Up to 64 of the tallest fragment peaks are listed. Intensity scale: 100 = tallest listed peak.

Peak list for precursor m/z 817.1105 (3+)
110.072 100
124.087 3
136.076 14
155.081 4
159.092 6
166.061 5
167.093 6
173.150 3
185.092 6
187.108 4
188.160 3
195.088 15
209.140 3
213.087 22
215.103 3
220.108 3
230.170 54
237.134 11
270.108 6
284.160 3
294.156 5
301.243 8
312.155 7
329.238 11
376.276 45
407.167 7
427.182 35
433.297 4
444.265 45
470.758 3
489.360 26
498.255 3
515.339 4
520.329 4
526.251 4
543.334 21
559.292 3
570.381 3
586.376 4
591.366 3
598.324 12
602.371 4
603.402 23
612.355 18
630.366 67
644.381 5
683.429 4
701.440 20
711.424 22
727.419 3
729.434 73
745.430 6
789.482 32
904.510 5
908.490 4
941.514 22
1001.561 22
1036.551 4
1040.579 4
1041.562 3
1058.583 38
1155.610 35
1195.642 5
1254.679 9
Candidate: (tmt)-VDVSVPDVDVHGPDWNLK(tmt) - secure
Molecular formula: C105[13C]8H175N25[15N]2O33; Calculated monoisotopic mass: 2448.3055 Da; Error: +1.7 ppm; Share of listed intensity explained: 92%; Bonds covered: 16 of 17; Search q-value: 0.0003; Species: Mus musculus; Measured neutral mass: 2448.310 Da; Residues the ladder does not order: P6-D7
Peaks accounted for: {"376.276": "y1", "489.360": "y2", "603.402": "y3", "789.482": "y4", "904.510": "y5", "1001.561": "y6", "1058.583": "y7", "1195.642": "y8", "598.324": "y8++", "329.238": "b1", "444.265": "b2", "543.334": "b3", "630.366": "b4", "729.434": "b5", "941.514": "b7", "1040.579": "b8", "1155.610": "b9", "1254.679": "b10", "586.376": "y3-NH3", "1041.562": "y7-NH3", "612.355": "b4-H2O", "711.424": "b5-H2O", "301.243": "a1", "515.339": "a3", "602.371": "a4", "701.440": "a5", "155.081": "internal-GP", "167.093": "internal-HG-CO", "185.092": "internal-PD-CO", "187.108": "internal-VS", "195.088": "internal-HG", "209.140": "internal-VH-CO", "213.087": "internal-PD", "215.103": "internal-DV", "237.134": "internal-VH", "270.108": "internal-GPD", "284.160": "internal-SVP", "294.156": "internal-VHG", "312.155": "internal-VPD", "407.167": "internal-HGPD", "427.182": "internal-PDVD", "526.251": "internal-PDVDV", "110.072": "Imm-H", "159.092": "Imm-W", "230.170": "cleaved tag"}

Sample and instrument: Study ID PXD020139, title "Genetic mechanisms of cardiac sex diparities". Derived from Mus musculus. The study examines sex differences in mouse heart proteomes across the genetically diverse Collaborative Cross founder strains, in four core genotypes mice separating hormonal from chromosomal effects, and in embryonic day 9.5 hearts. Adult hearts were quantified with TMT 10-plex sets mixing sexes and strains or genotypes; embryonic hearts were analysed label-free. Sample conditions: material: heart; mixed conditions: sexes and strains or genotypes in one TMT set; fraction: 3. Protein cleavage by trypsin. The instrument was Q Exactive HF, and the fragmentation method was HCD.